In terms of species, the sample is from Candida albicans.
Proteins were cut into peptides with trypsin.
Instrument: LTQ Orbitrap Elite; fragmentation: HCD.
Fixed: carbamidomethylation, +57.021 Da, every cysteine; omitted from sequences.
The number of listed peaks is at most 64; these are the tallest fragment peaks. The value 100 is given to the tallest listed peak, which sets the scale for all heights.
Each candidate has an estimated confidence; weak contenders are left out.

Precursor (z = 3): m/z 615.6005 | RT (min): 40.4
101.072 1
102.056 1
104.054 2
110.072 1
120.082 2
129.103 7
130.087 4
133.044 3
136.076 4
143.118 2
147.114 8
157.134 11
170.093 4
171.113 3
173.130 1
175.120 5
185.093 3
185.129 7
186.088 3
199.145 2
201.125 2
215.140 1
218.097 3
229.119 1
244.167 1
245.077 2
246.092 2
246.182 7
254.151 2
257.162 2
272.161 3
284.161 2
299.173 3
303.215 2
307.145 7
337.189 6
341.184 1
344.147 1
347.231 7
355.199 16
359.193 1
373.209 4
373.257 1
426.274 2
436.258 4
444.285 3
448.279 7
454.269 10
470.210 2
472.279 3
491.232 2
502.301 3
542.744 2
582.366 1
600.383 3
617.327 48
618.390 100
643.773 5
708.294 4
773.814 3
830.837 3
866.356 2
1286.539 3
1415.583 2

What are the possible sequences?
LANMESDEEREAYCK
Certainty: almost certain
Competing matches: none in contention

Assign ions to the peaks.
Imm-E 102.056, Imm-M 104.054, y(1)-H2O 129.103, y(1)-NH3 130.087, Imm-C(cam) 133.044, Imm-Y 136.076, y(1) 147.114, a(2) 157.134, b(2) 185.129, b(3) 299.173, y(2) 307.145, y(3) 470.210, y(8) 2+ 542.744, y(10) 2+ 643.773, y(11) 2+ 708.294, y(12) 2+ 773.814, y(13) 2+ 830.837, y(14) 2+ 866.356, y(10) 1286.539, y(11) 1415.583